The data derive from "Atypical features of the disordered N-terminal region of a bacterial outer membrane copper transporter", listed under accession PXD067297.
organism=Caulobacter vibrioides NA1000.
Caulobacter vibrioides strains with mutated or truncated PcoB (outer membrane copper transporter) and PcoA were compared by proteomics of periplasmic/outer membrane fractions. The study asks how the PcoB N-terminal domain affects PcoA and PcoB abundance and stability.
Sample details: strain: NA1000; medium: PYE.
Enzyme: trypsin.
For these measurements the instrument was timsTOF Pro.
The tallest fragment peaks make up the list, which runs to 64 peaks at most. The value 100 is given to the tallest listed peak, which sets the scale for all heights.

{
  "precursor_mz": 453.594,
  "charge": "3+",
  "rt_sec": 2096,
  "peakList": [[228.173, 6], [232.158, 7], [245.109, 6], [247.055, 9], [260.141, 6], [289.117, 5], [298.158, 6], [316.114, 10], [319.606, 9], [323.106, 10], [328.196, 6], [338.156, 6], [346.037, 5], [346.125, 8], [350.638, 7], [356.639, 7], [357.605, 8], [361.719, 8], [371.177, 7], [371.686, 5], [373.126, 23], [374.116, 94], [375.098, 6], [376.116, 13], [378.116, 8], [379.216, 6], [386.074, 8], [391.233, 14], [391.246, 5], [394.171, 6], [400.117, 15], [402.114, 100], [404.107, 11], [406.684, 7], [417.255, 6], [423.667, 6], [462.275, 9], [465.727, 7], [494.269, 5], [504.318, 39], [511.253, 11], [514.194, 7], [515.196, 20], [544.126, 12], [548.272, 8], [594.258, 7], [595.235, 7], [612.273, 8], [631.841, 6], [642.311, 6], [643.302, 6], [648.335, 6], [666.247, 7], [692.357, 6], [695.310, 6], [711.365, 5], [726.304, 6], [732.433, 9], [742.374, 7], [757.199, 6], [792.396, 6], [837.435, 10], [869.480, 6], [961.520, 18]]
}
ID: VKVDGQDLLIMK (fair)
Annotated peaks: 228.173 is b2, 260.141 is y2-H2O, 371.686 is b7++, 391.233 is y3, 504.318 is y4, 732.433 is y6, 742.374 is b7, 837.435 is b8-H2O